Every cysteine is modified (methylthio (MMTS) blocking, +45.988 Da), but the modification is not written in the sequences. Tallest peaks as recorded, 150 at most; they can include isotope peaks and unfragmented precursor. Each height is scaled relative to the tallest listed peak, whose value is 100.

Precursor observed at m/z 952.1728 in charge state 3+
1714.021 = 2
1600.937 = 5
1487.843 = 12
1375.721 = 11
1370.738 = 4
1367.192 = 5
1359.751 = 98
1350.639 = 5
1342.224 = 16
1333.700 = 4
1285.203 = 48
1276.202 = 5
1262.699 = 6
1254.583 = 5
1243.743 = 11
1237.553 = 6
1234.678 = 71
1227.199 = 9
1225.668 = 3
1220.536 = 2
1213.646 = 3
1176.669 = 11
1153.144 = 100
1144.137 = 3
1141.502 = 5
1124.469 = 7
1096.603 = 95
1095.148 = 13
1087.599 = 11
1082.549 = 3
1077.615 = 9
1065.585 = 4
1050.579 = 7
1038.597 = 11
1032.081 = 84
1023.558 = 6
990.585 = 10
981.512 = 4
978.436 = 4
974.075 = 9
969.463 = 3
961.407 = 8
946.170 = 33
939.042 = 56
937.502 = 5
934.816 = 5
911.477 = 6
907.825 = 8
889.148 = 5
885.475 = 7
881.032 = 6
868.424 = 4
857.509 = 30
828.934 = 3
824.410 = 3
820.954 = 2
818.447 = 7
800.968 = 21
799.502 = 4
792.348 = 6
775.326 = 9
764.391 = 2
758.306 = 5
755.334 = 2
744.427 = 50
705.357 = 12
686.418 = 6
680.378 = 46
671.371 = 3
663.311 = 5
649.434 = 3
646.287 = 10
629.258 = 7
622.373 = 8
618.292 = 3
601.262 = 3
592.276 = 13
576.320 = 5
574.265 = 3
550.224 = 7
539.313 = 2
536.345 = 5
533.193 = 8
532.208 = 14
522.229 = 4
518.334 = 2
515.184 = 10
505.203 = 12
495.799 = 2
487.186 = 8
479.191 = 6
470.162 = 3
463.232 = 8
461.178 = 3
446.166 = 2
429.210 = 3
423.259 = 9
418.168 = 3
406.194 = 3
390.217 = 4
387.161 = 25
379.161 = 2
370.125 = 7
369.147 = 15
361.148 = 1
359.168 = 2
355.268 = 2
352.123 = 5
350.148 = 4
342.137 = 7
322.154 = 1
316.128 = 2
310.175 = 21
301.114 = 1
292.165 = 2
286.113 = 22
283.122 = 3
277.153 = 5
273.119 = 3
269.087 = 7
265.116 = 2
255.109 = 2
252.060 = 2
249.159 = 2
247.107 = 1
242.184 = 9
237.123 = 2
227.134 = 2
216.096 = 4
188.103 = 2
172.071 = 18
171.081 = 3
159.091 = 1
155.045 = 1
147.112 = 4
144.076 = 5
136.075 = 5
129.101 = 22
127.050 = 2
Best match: EISAQTFSYNLKINLSRIISHEYK [0.85]
Chemical formula: C129H204N34O39 | Error: -2.1 ppm | Backbone bonds with an ion: 6 of 23 | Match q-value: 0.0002 | Source protein: Transmembrane protein (POCTA_138.1.T0320079, A0A8S1TW29) | Protein positions: 1085-1108
Fragment assignments:
y1-H2O 129.10
Y immonium 136.08
y1 147.11
y2-H2O 292.17
y2 310.18
int(LKI) 355.27
y5-NH3 646.29
y5 663.31
y11-H2O++ 671.37
y11++ 680.38
y13++ 800.97
y14++ 857.51
precursor-H2O+++ 946.17
b19-H2O++ 1087.60
b19++ 1096.60
b10-NH3 1124.47
b10 1141.50
b11-NH3 1237.55
b11 1254.58
y11 1359.75
y13 1600.94
y14 1714.02

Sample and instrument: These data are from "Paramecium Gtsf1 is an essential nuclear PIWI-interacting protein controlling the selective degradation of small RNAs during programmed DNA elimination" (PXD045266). The sample was taken from Paramecium triaurelia. Sample conditions: strain: 51; material: whole cells; time: about 1.5 h before onset of autogamy; extract: anti-FLAG immunoprecipitation. The proteins were cleaved with trypsin. Instrument: LTQ Orbitrap Elite.